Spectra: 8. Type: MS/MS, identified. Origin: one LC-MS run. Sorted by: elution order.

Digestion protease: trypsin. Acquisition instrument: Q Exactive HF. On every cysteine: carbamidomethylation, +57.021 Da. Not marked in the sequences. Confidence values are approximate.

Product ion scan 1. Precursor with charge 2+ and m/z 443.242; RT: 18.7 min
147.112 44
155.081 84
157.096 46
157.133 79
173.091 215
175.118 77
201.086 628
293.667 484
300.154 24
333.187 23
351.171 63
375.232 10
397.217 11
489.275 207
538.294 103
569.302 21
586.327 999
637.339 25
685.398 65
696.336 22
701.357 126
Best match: AEVPGVSAR, probability 0.99
What each peak is: int PG 155.081, int GV 157.096, a2 173.091, y1 175.118, b2 201.086, y6^2 293.667, b3 300.154, y3 333.187, y5 489.275, y6-17 569.302, y6 586.327, y7 685.398

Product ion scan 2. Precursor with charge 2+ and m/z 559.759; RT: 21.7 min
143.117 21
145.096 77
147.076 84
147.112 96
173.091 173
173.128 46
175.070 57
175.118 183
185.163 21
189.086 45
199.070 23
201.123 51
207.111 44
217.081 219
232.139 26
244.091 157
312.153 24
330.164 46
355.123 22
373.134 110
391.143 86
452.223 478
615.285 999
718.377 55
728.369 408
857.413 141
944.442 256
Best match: SSSEIYGYGR, probability 0.99
What each peak is: a2 147.076, b2 175.070, y1 175.118, int SE-28 189.086, int SE-18 199.070, int SE 217.081, y2 232.139, b3-18 244.091, int SEI-18 312.153, int SEI 330.164, b4-18 373.134, b4 391.143, y4 452.223, y5 615.285, y6 728.369, y7 857.413, y8 944.442

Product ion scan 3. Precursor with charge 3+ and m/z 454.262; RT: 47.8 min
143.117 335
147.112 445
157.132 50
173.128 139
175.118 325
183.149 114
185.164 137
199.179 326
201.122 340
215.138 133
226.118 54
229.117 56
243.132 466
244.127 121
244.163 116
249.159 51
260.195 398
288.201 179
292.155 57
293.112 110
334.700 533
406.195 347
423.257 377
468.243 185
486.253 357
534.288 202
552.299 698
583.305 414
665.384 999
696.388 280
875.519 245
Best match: LDKEPIIEYLK, probability 0.99
What each peak is: y1 147.112, a2 201.122, int IE-28 215.138, b2 229.117, int IE 243.132, int DK 244.127, y2 260.195, b5^2 292.155, int EY 293.112, int IEY 406.195, y3 423.257, b4-18 468.243, b4 486.253, y4-18 534.288, y4 552.299, b5 583.305, y5 665.384, b6 696.388, y7 875.519

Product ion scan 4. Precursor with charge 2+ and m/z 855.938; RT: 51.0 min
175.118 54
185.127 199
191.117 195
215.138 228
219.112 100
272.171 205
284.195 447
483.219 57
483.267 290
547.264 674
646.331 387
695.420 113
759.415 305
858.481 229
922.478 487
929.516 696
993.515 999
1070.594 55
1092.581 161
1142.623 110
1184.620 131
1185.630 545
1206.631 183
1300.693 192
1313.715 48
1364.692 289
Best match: AFQGTNVAYLVGAM(ox)PR, probability 0.99
What each peak is: y1 175.118, a2 191.117, b2 219.112, y2 272.171, y5-64 483.267, y5 547.264, y6 646.331, y7-64 695.420, y7 759.415, y8-64 858.481, y8 922.478, y9-64 929.516, y9 993.515, y10 1092.581, y11-64 1142.623, y11 1206.631, y13-64 1300.693, y13 1364.692

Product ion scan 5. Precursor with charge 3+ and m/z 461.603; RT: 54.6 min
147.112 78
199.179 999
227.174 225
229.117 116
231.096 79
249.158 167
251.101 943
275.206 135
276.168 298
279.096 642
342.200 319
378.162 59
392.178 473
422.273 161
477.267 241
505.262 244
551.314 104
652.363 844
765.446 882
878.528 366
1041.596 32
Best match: IIDYIITEFKK, probability 0.99
What each peak is: y1 147.112, a2 199.179, b2 227.174, int ID 229.117, int TE 231.096, int DY-28 251.101, y2 275.206, int FK 276.168, int DY 279.096, b3 342.200, int TEF 378.162, int IDY 392.178, y3 422.273, a4 477.267, b4 505.262, y4 551.314, y5 652.363, y6 765.446, y7 878.528, y8 1041.596

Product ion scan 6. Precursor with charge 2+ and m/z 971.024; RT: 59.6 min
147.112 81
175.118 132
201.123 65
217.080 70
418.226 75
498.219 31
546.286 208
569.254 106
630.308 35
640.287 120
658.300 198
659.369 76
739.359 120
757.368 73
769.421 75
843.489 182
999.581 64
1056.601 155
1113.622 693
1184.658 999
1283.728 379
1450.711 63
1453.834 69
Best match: AASEEGLVAGGGVALIQAAEK, probability 0.99
What each peak is: y1 147.112, int SE 217.080, y4 418.226, y5 546.286, a7 630.308, b7-18 640.287, b7 658.300, y6 659.369, b8-18 739.359, b8 757.368, y8 843.489, y10 999.581, y11 1056.601, y12 1113.622, y13 1184.658, y14 1283.728, y16 1453.834

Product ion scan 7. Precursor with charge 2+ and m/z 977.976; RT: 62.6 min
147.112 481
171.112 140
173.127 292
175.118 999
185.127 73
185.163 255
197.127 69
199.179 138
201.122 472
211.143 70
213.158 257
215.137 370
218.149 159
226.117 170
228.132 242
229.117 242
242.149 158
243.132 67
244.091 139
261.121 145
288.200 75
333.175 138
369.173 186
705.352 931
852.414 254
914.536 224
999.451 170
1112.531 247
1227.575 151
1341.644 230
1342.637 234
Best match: VTGDQLTQLM(ox)FPQFDAK, probability 0.90
What each peak is: y1 147.112, a2 173.127, int LT-18 197.127, b2 201.122, int LT 215.137, y2 218.149, int PQ 226.117, int QL 242.149, int DQ 244.091, y3 333.175, y6 705.352, y7 852.414, y8 999.451, y9 1112.531, y11 1341.644, y11 iso1 1342.637

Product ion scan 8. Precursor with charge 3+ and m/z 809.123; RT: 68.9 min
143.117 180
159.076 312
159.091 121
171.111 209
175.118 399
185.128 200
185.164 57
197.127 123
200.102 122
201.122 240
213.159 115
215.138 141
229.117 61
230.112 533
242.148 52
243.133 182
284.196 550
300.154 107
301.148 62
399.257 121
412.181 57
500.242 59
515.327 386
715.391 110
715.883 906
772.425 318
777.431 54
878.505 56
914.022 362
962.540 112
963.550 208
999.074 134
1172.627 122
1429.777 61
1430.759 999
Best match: TGAAQAVALVLPELEGKFDGLAVR, probability 0.99
What each peak is: int AV-28 143.117, b2 159.076, int AV 171.111, y1 175.118, int AL 185.128, int LV-28 185.164, int AQ 200.102, int LV 213.159, int EL-28 215.138, b3 230.112, int AVA 242.148, int EL 243.133, int VAL 284.196, int LEG 300.154, b4 301.148, b5-17 412.181, b6 500.242, y5 515.327, y13^2 715.883, y14^2 772.425, y7 777.431, y16^2 878.505, y17^2 914.022, y9 962.540, y18^2 963.550, y19^2 999.074, y13 1430.759